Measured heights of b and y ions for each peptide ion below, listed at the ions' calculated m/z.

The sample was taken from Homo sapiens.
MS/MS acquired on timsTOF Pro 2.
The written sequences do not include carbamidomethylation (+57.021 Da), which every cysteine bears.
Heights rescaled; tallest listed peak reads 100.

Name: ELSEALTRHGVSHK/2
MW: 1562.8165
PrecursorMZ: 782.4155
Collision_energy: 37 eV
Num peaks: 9
284.172 100 y2
527.294 80 y5
530.246 67 b5
900.479 30 b8
1034.585 21 y9
1037.537 53 b9
1105.623 60 y10
1193.627 38 b11
1280.659 31 b12

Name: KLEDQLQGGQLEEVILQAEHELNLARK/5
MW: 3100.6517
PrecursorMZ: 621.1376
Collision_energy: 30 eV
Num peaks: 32
357.735 44 y6 2+
371.229 45 b3
374.251 35 y3
456.743 100 b8 2+
485.254 59 b9 2+
486.256 74 b4
549.283 83 b10 2+
590.825 79 y10 2+
601.378 34 y5
614.314 84 b5
654.855 98 y11 2+
670.346 54 b12 2+
711.397 59 y12 2+
714.462 43 y6
727.398 60 b6
734.868 39 b13 2+
767.939 63 y13 2+
817.473 92 y14 2+
843.505 50 y7
855.457 41 b7
881.994 35 y15 2+
912.479 34 b8
946.515 79 y16 2+
961.515 46 b17 2+
969.500 21 b9
980.564 27 y8
1003.057 41 y17 2+
1067.087 43 y18 2+
1095.598 37 y19 2+
1097.559 31 b10
1124.108 63 y20 2+
1180.643 23 y10

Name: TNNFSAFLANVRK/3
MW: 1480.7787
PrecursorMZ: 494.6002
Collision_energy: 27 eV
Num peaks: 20
216.098 12 b2
303.214 29 y2
350.727 30 y6 2+
402.282 17 y3
424.261 27 y7 2+
459.780 27 y8 2+
477.209 23 b4
503.296 100 y9 2+
516.325 47 y4
576.830 41 y10 2+
587.362 62 y5
633.851 35 y11 2+
635.278 18 b6
690.873 23 y12 2+
700.446 23 y6
782.347 26 b7
847.515 22 y7
918.552 23 y8
1005.584 11 y9
1152.652 7 y10

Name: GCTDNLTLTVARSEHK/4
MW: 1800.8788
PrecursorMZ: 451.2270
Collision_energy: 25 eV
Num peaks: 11
434.134 66 b4
464.254 100 y8 2+
520.796 88 y9 2+
571.320 39 y10 2+
627.862 94 y11 2+
656.347 37 y5
661.261 58 b6
727.385 58 y6
826.453 69 y7
828.394 8 b15 2+
927.501 43 y8

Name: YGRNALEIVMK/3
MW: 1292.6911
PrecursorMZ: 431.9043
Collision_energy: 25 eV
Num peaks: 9
338.182 98 b6 2+
490.306 100 y4
562.273 75 b5
565.821 58 y10 2+
574.300 79 b10 2+
619.348 88 y5
675.357 55 b6
732.432 44 y6
804.400 67 b7

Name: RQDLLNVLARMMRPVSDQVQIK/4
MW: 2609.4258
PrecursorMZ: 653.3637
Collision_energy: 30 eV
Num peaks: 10
260.197 46 y2
400.194 31 b3
487.324 38 y4
513.278 26 b4
615.382 25 y5
655.872 100 b11 2+
740.405 32 b6
799.443 57 b13 2+
817.441 36 y7
839.473 24 b7

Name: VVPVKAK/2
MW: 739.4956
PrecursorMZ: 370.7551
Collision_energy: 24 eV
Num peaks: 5
218.150 46 y2
346.245 43 y3
445.313 78 y4
542.366 100 y5
641.434 32 y6

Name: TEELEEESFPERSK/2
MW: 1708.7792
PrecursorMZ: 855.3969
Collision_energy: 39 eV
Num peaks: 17
231.098 5 b2
360.140 50 b3
390.246 75 y3
473.224 48 b4
519.289 56 y4
602.267 42 b5
616.341 72 y5
731.309 100 b6
763.410 44 y6
850.442 14 y7
860.352 27 b7
979.484 31 y8
1094.452 21 b9
1108.527 52 y9
1237.570 41 y10
1350.654 43 y11
1479.696 23 y12

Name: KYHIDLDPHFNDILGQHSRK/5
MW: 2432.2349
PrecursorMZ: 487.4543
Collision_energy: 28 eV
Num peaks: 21
329.171 90 b5 2+
356.696 100 y6 2+
390.246 50 y3
413.238 83 y7 2+
429.224 60 b3
527.294 23 y9 2+
527.305 78 y4
584.315 76 y10 2+
655.363 94 y5
657.849 64 y11 2+
712.385 68 y6
726.379 7 y12 2+
748.352 66 b12 2+
825.469 53 y7
861.436 49 b14 2+
885.446 32 b7
938.553 34 y8
982.499 31 b8
1022.505 62 b17 2+
1053.580 31 y9
1167.623 23 y10

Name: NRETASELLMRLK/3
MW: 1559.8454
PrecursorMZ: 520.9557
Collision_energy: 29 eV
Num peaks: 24
330.159 32 b6 2+
330.715 14 y5 2+
387.257 30 y6 2+
394.680 27 b7 2+
400.194 29 b3
416.298 24 y3
451.778 37 y7 2+
495.294 33 y8 2+
501.242 24 b4
530.813 22 y9 2+
547.338 77 y4
572.279 51 b5
573.285 17 b10 2+
645.858 33 y11 2+
651.335 25 b11 2+
659.311 58 b6
660.423 100 y5
707.877 20 b12 2+
773.507 84 y6
788.353 78 b7
901.437 18 b8
902.549 17 y7
989.581 15 y8
1014.521 30 b9

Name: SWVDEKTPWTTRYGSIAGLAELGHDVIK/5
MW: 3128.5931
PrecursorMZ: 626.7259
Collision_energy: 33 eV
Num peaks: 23
274.119 64 b2
359.265 66 y3
373.179 83 b6 2+
373.187 36 b3
391.232 66 y7 2+
455.753 74 y8 2+
488.214 55 b4
491.272 100 y9 2+
547.814 95 y10 2+
576.325 64 y11 2+
611.351 86 y5
611.843 68 y12 2+
668.373 94 y6
668.385 14 y13 2+
745.352 68 b6
781.457 66 y7
910.499 51 y8
954.468 42 b16 2+
981.536 41 y9
1001.042 61 y19 2+
1094.081 6 y20 2+
1094.620 7 y10
1151.642 51 y11

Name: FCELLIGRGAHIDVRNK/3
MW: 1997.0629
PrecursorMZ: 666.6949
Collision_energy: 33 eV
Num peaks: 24
308.106 23 b2
417.257 53 y3
437.149 19 b3
441.251 35 y7 2+
516.325 63 y4
523.776 30 b9 2+
550.233 19 b4
611.842 34 y11 2+
627.824 65 b11 2+
631.352 35 y5
663.317 30 b5
668.384 72 y12 2+
724.926 39 y13 2+
741.880 54 b13 2+
744.436 34 y6
781.468 45 y14 2+
791.414 42 b14 2+
845.989 100 y15 2+
881.495 21 y7
926.005 61 y16 2+
926.486 46 b16 2+
989.524 20 b8
1046.545 33 b9
1117.582 17 b10

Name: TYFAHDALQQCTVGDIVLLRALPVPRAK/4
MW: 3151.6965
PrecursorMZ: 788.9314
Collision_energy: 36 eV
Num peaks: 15
412.187 37 b3
588.278 100 b10 2+
667.425 43 y6
668.293 39 b11 2+
723.488 88 y13 2+
768.351 50 b13 2+
781.001 47 y14 2+
806.347 49 b7
809.512 64 y15 2+
859.046 77 y16 2+
909.570 74 y17 2+
919.431 11 b8
989.585 11 y18 2+
1047.489 67 b9
1335.579 21 b11